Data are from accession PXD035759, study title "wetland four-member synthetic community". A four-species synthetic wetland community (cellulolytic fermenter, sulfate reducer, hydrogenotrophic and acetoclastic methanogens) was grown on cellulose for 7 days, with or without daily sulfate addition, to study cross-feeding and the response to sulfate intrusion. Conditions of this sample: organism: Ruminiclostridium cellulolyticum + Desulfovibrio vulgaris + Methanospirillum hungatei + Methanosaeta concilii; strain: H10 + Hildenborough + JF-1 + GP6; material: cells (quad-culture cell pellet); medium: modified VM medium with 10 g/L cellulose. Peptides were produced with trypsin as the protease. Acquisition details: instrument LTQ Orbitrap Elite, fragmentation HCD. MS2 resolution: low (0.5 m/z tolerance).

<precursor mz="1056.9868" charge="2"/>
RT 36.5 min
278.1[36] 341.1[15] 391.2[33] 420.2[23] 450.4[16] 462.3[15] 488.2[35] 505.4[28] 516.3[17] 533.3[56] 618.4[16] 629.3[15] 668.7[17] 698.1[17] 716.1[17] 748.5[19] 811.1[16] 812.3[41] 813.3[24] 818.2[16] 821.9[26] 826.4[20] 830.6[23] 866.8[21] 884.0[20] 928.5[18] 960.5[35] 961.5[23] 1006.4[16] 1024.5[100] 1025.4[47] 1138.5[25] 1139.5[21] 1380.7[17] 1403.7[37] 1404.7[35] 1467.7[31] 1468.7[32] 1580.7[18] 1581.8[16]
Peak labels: y4 = 450.4, y7 = 812.3, y9 = 1024.5, y10 = 1138.5, y12 = 1380.7, y13 = 1467.7, y14 = 1580.7, b4 = 420.2, b5 = 533.3, y9-H2O = 1006.4, b5-NH3 = 516.3, b6-NH3 = 629.3, a3 = 278.1, a5 = 505.4, a6 = 618.4, y7 isotope = 813.3, y9 isotope = 1025.4, y10 isotope = 1139.5, y13 isotope = 1468.7, y14 isotope = 1581.8
Peptide candidates:
#1 AAYNLLSNQNPDGSW(diox)GM(ox)VK [fairly high, 90%]
Mods: dioxidation on W15 and oxidation on M17 | Chemical formula: C90H137N25O32S | Calculated monoisotopic mass: 2111.9582 Da | Error: +0.4 ppm | Matched intensity: 56% | Cleavages seen: 8 of 18 | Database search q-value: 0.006 | Source protein: Kelch repeat-containing protein (Ccel_1097, B8HZV6) | Residues: 159-177 | Species: Ruminiclostridium cellulolyticum